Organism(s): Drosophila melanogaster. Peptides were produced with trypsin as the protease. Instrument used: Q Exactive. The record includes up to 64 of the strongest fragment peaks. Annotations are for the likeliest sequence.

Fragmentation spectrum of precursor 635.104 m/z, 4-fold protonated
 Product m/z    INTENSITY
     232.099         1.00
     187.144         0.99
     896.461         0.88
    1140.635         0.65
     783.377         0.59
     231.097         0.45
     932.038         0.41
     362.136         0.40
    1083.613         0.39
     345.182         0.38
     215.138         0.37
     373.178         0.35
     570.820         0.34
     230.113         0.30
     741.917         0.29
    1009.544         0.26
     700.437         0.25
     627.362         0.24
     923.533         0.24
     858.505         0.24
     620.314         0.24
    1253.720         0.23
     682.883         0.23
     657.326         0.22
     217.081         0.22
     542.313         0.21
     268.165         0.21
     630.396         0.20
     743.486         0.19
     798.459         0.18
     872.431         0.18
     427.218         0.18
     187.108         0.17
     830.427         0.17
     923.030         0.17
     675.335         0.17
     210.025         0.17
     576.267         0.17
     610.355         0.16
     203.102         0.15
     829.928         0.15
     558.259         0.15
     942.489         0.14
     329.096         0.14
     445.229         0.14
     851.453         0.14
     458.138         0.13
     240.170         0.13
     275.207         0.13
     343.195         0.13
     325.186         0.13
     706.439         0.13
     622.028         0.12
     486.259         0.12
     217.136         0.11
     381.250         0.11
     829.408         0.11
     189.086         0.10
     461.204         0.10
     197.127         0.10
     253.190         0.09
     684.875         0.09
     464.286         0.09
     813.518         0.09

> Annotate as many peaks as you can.
275.207 y_2; 630.396 y_5; 743.486 y_6; 858.505 y_7; 1083.613 y_9; 542.313 y_9²⁺; 1140.635 y_10; 570.820 y_10²⁺; 1253.720 y_11; 627.362 y_11²⁺; 741.917 y_13²⁺; 798.459 y_14²⁺; 932.038 y_17²⁺; 215.138 b_2; 445.229 b_4; 576.267 b_5; 675.335 b_6; 829.408 b_8; 942.489 b_9; 682.883 y_12-NH3²⁺; 923.030 y_17-H2O²⁺; 923.533 y_17-NH3²⁺; 197.127 b_2-H2O; 427.218 b_4-H2O; 558.259 b_5-H2O; 657.326 b_6-H2O; 187.144 a_2; 203.102 int TE-CO; 230.113 int TQ; 231.097 int TE; 268.165 int PGI; 325.186 int LTQ-H2O; 343.195 int LTQ; 362.136 int TEM; 381.250 int PGIL; 461.204 int TEMV; 610.355 int PGILTQ

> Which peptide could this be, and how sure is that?
TITEMVPGILTQLGPQDINQLKK
Probability correct: 99%

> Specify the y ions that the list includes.
y2, y5, y6, y7, y9, y10, y11, y13, y14 and y17.

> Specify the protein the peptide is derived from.
Transcription factor BTF3 (bic, Q9U9Q7), residues 93 to 115.

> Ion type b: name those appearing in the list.
b2, b4, b5, b6, b8 and b9.